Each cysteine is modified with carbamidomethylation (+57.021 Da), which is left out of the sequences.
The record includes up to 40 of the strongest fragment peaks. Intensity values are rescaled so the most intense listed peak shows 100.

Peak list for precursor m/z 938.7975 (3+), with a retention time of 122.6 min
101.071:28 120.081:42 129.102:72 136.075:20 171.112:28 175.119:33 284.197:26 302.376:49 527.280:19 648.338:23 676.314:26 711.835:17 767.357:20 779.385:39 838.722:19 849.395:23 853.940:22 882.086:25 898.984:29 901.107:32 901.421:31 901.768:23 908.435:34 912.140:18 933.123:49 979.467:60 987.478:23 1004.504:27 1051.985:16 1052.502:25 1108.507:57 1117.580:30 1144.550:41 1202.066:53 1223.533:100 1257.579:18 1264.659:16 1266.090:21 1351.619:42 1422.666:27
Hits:
1. LGLQDGKEYLFQAKDEAEMSSWLR: 99%
Modifications: none | Elemental formula: C125H192N32O40S | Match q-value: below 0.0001 | Observed mass: 2813.371 Da | Order not fixed by the main ion series: G6-K7, S20-L23
Peak identities: 101.07 -> imm Q | 120.08 -> imm F | 136.08 -> imm Y | 171.11 -> b2+ | 175.12 -> y1+ | 284.20 -> b3+ | 527.28 -> b5+ | 648.34 -> y5+ | 676.31 -> y11++ | 711.84 -> y12++ | 767.36 -> y13-NH3++ | 779.39 -> y6+ | 849.40 -> y14++ | 853.94 -> b15++ | 882.09 -> y22+++ | 901.11 -> y23+++ | 908.44 -> y7+ | 933.12 -> prec-NH3+++ | 979.47 -> y8+ | 987.48 -> y16++ | 1004.50 -> b9+ | 1051.99 -> y17++ | 1052.50 -> y17++ isotope | 1108.51 -> y9+ | 1117.58 -> b10+ | 1144.55 -> y19++ | 1202.07 -> y20++ | 1223.53 -> y10+ | 1257.58 -> y21-NH3++ | 1264.66 -> b11+ | 1266.09 -> y21++ | 1351.62 -> y11+ | 1422.67 -> y12+

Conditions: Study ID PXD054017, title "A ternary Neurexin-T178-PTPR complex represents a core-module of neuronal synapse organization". The study's record names Mus musculus and Rattus norvegicus. Digestion: trypsin. Peptide fragmentation: HCD.